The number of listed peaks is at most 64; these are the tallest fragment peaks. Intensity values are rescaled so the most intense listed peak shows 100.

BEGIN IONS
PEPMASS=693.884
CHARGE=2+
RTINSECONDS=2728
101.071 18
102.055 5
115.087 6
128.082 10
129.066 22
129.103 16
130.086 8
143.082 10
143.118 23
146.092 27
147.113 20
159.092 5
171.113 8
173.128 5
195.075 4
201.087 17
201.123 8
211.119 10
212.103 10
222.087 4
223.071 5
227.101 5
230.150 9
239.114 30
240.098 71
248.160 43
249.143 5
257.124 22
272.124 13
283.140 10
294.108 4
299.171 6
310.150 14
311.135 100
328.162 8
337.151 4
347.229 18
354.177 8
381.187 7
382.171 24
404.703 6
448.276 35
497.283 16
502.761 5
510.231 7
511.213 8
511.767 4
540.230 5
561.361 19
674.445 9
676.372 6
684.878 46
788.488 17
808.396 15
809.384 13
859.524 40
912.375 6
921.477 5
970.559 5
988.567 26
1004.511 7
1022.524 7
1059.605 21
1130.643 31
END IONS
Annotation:
311.135 b3-17
240.098 b2-17
684.878 precursor-18^2
248.160 y2
859.524 y8
448.276 y4
1130.643 y11
239.114 b2-18
988.567 y9
382.171 b4-17
257.124 b2
1059.605 y10
147.113 y1
561.361 y5
101.071 a1
347.229 y3
201.087 int(AE)
788.488 y7
129.103 y1-18
808.396 b8-18
310.150 b3-18
272.124 int(AAE)
809.384 b8-17
143.082 int(AA)
674.445 y6
230.150 y2-18
511.213 b5-17
201.123 int(TV)
130.086 y1-17
328.162 b3
1022.524 b10-18
381.187 b4-18
510.231 b5-18
115.087 int(AA-28)
299.171 int(ANL)
921.477 b9-18
970.559 y9-18
102.055 immonium E
173.128 int(TV-28)
Putative peptide: QQAAEANLLTVTK - very high
Mods: none | Elemental formula: C59H103N17O21 | Calculated monoisotopic mass: 1385.7514 Da | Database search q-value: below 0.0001 | Taxon: Myxococcus xanthus | Observed mass: 1385.753 Da

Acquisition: organism=Myxococcus xanthus DK 1622. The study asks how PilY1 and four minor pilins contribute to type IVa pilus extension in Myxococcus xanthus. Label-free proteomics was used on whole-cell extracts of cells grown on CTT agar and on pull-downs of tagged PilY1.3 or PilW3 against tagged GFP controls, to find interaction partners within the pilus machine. Experimental condition: strain: DK1622 derivative. Digestion protease: trypsin. What were the spectra measured on? Q Exactive.